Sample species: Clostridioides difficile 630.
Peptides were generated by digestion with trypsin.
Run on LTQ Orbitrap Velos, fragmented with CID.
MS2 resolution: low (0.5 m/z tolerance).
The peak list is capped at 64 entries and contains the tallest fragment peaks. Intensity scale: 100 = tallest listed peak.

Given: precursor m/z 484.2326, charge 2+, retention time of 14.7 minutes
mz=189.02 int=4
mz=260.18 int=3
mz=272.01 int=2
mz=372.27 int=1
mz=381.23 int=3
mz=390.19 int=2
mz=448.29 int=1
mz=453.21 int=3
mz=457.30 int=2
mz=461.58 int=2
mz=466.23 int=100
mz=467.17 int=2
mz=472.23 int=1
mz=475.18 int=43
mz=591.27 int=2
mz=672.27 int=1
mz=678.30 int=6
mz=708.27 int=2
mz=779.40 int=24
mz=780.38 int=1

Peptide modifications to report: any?
Negative.

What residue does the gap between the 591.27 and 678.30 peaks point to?
Delta = 87.03; match: serine (S) (residue mass 87.03).

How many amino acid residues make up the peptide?
Number of residues: 9.

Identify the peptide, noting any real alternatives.
#1 STTSTDDIK, very strong

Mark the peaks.
260.18 y2 +IK, 591.27 y5 +TDD, 678.30 y6 +S, 779.40 y7 +T, 390.19 y7^2, 189.02 b2 +ST, 708.27 b7, 472.23 y4-18, 381.23 y7-18^2, 272.01 b3-18, 475.18 precursor-18^2, 780.38 y7 iso1

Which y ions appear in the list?
y2, y5, y6 and y7.

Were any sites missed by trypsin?
No missed sites.

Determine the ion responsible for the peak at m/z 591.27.
m/z 591.27 is labelled y5, which refers to the last 5 residues (TDDIK), charge 1+.